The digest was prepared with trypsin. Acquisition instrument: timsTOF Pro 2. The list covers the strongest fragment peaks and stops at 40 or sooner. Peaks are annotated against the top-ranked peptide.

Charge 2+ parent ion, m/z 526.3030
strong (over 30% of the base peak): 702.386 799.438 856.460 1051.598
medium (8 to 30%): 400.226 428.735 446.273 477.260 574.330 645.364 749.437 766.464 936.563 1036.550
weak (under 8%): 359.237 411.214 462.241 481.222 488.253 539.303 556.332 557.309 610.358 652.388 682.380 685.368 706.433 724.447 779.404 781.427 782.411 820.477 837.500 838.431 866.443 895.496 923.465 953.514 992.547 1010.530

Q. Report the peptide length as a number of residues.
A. Peptide length = 9 residues.

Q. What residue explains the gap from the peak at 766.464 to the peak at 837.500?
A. It works out to 71.036, which fits alanine (A) (residue mass 71.037).

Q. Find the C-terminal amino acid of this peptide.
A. Arginine, symbol R.

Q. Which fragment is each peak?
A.
- 556.332: y4
- 766.464: y6
- 837.500: y7
- 936.563: y8
- 539.303: y4-17
- 652.388: y5-17
- 749.437: y6-17
- 820.477: y7-17
- 1051.598: p

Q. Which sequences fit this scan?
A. DVAPLPQRR
How sure: 0.99

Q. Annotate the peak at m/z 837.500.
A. At m/z 837.500 the ion is y7, which denotes the last 7 residues (APLPQRR), charge 1+.

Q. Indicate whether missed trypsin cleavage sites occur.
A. Yes: after R8 (1 in all).

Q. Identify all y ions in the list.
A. y4, y6, y7 and y8.

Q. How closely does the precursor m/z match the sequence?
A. Expected m/z 526.3040; deviation -1.9 ppm.